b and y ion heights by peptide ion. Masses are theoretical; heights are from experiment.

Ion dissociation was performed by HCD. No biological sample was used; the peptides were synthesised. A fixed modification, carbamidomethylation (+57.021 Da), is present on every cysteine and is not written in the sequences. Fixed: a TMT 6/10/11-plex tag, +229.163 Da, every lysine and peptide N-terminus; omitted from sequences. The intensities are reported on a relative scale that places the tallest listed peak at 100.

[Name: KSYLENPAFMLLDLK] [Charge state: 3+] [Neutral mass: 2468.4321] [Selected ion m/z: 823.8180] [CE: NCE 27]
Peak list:
376.276   29.2 "y1+"
475.807   4.2 "b4++"
489.360   37.5 "y2+"
540.329   16.7 "b5++"
597.350   45.8 "b6++"
604.387   62.5 "y3+"
638.880   12.5 "y9++"
645.877   12.5 "b7++"
681.395   75.0 "b8++"
717.471   58.3 "y4+"
754.929   91.7 "b9++"
820.450   100.0 "b10++"
830.555   41.7 "y5+"
876.992   75.0 "b11++"
933.534   20.8 "b12++"
961.595   20.8 "y6+"
991.047   29.2 "b13++"
1047.589   8.3 "b14++"
1108.664   16.7 "y7+"
1193.693   8.3 "b6+"
1276.754   8.3 "y9+"

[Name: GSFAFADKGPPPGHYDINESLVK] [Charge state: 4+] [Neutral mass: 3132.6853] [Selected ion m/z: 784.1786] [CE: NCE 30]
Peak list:
376.276   30.8 "y1+"
475.344   30.8 "y2+"
588.428   15.4 "y3+"
608.998   23.1 "b14+++"
641.863   7.7 "b8++"
663.353   15.4 "b15+++"
670.374   23.1 "b9++"
675.460   38.5 "y4+"
701.695   100.0 "b16+++"
718.901   7.7 "b10++"
739.398   38.5 "b5+"
775.427   15.4 "y17+++"
777.404   38.5 "b18+++"
804.503   23.1 "y5+"
820.418   46.1 "b19+++"
844.464   23.1 "b13++"
849.429   23.1 "b20+++"
887.123   7.7 "b21+++"
912.994   15.4 "b14++"
918.546   46.1 "y6+"
925.462   7.7 "b7+"
926.494   7.7 "y15++"
1031.630   7.7 "y7+"
1146.657   15.4 "y8+"
1309.720   7.7 "y9+"

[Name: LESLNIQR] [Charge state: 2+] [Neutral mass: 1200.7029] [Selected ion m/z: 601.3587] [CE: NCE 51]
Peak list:
175.119   78.0 "y1+"
303.178   13.0 "y2+"
343.254   45.0 "b1+"
416.262   6.0 "y3+"
472.297   85.0 "b2+"
530.305   3.0 "y4+"
559.329   100.0 "b3+"
643.389   2.0 "y5+"
672.413   24.0 "b4+"
730.421   6.0 "y6+"
786.456   15.0 "b5+"
859.463   3.0 "y7+"

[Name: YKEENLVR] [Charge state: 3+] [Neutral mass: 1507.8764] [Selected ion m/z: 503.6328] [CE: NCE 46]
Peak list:
175.119   100.0 "y1+"
274.187   9.0 "y2+"
375.749   11.0 "b2++"
387.271   7.0 "y3+"
393.234   14.0 "b1+"
440.271   26.0 "b3++"
501.314   22.0 "y4+"
504.792   48.0 "b4++"
558.832   4.0 "y7++"
561.813   58.0 "b5++"
618.355   3.0 "b6++"
630.357   14.0 "y5+"
759.400   9.0 "y6+"
1008.577   2.0 "b4+"
1122.620   5.0 "b5+"

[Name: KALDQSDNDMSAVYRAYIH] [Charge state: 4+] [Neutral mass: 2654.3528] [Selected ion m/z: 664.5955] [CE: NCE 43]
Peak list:
156.077   100.0 "y1+"
269.161   4.0 "y2+"
294.218   6.0 "b1++"
329.736   8.0 "b2++"
386.278   7.0 "b3++"
443.792   49.0 "b4++"
507.821   9.0 "b5++"
551.337   4.0 "b6++"
587.428   4.0 "b1+"
608.851   14.0 "b7++"
658.465   1.0 "b2+"
665.872   4.0 "b8++"
718.374   1.0 "b15+++"
723.385   16.0 "b9++"
788.906   1.0 "b10++"
822.426   2.0 "y6+"
832.422   2.0 "b11++"
886.576   2.0 "b4+"
921.494   2.0 "y7+"
992.531   2.0 "y8+"
1079.563   3.0 "y9+"

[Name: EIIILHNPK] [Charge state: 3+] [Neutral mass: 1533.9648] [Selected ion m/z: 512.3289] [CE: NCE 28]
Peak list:
237.168   5.0 "y2++"
294.189   4.0 "y3++"
359.213   2.0 "b1+"
362.719   29.0 "y4++"
376.276   12.0 "y1+"
419.261   4.0 "y5++"
473.328   100.0 "y2+"
474.808   56.0 "b6++"
475.803   3.0 "y6++"
531.829   71.0 "b7++"
585.381   12.0 "b3+"
587.371   24.0 "y3+"
698.465   19.0 "b4+"
724.430   3.0 "y4+"
811.549   26.0 "b5+"

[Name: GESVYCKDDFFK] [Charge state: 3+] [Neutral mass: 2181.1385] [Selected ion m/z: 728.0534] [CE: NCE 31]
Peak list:
287.192   3.0 "b1+"
376.276   22.0 "y1+"
416.234   12.0 "b2+"
503.266   8.0 "b3+"
523.344   11.0 "y2+"
602.335   13.0 "b4+"
629.366   10.0 "y6++"
641.847   6.0 "b7++"
670.413   54.0 "y3+"
699.360   53.0 "b8++"
709.381   11.0 "y7++"
756.874   100.0 "b9++"
765.398   8.0 "b5+"
785.440   32.0 "y4+"
790.913   14.0 "y8++"
830.408   9.0 "b10++"
883.963   17.0 "y10++"
900.466   6.0 "y5+"
903.942   10.0 "b11++"
925.429   3.0 "b6+"

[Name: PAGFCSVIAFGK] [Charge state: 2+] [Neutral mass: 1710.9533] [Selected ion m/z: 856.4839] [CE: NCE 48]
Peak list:
327.223   13.0 "b1+"
376.276   27.0 "y1+"
398.260   91.0 "b2+"
433.297   34.0 "y2+"
455.282   100.0 "b3+"
580.366   21.0 "y3+"
602.350   56.0 "b4+"
651.403   15.0 "y4+"
762.381   61.0 "b5+"
764.487   5.0 "y5+"
849.413   53.0 "b6+"
948.481   16.0 "b7+"
1061.565   5.0 "b8+"

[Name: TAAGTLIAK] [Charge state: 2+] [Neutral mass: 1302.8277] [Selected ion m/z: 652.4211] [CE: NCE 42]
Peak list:
331.218   33.0 "b1+"
376.276   100.0 "y1+"
402.255   26.0 "b2+"
447.313   34.0 "y2+"
473.292   16.0 "b3+"
530.314   15.0 "b4+"
560.397   19.0 "y3+"
631.361   33.0 "b5+"
673.481   7.0 "y4+"
744.445   30.0 "b6+"
831.550   10.0 "y6+"
857.529   16.0 "b7+"
902.587   9.0 "y7+"
928.567   8.0 "b8+"
973.624   9.0 "y8+"